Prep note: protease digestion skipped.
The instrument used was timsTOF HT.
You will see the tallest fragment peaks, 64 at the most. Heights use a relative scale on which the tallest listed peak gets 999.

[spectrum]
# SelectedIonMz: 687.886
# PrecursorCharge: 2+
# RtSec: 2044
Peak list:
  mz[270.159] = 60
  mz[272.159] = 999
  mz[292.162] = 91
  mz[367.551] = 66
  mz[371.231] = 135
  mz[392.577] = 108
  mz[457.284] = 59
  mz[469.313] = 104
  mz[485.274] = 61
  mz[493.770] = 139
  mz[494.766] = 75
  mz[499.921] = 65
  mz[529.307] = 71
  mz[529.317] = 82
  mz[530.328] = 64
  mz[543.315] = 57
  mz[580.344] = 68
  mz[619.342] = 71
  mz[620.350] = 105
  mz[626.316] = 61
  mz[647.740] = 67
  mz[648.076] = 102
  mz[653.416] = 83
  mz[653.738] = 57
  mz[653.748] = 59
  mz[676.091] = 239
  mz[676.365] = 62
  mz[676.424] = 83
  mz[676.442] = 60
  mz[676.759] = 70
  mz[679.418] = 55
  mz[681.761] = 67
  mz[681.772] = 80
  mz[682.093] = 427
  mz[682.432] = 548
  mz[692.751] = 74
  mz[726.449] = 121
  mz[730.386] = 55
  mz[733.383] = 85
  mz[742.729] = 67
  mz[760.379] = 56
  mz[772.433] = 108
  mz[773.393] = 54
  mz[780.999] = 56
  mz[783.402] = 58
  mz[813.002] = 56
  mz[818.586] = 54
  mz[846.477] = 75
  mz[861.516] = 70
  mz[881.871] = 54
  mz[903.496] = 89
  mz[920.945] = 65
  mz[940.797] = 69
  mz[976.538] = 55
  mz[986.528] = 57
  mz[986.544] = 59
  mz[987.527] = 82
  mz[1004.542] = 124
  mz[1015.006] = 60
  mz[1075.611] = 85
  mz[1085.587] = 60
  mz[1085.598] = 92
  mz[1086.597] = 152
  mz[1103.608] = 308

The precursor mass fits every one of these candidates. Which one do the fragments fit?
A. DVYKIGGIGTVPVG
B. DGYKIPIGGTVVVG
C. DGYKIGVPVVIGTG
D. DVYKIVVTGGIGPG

Option A.

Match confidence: confident, 99%
Annotation: 272.159 (y3+), 1103.608 (b11+), 1086.597 (b11-NH3+), 493.770 (b10-H2O++), 371.231 (y4+), 1004.542 (b10+), 1085.598 (b11-H2O+), 903.496 (b9+), 733.383 (b7+), 1075.611 (a11+), 987.527 (b10-NH3+), 846.477 (b8+), 529.307 (y6+), 619.342 (b5+), 676.365 (b6+), 986.528 (b10-H2O+)